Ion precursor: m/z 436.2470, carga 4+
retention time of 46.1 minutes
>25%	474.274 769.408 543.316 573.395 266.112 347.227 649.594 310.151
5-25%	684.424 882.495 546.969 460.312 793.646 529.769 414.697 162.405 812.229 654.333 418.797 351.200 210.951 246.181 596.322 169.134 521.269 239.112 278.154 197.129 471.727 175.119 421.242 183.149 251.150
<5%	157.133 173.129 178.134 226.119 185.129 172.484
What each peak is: 226.119 is b2-H2O, 246.181 is y2, 347.227 is y3, 460.312 is y4, 471.727 is b8²⁺, 521.269 is b9²⁺, 573.395 is y5, 684.424 is y6-NH3
Leading candidate: DKNEKTEPVQLLTVK
Reliability: 90%
Elemental formula: C76H132N20O26 | Mass error: -1.9 ppm | Intensity explained: 20% | Bond coverage: 6 of 14 | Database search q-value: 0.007 | Precursor neutral mass: 1740.959 Da | Order not shown by the fragments: D1-P8, V14-K15

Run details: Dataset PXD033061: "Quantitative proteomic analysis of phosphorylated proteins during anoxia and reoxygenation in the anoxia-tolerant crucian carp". Organism(s): Carassius carassius. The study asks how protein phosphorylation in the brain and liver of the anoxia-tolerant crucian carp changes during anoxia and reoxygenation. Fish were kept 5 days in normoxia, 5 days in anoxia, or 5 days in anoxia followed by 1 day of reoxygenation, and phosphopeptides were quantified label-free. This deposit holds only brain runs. The proteins were cleaved with trypsin. Mass spectrometer: Q Exactive.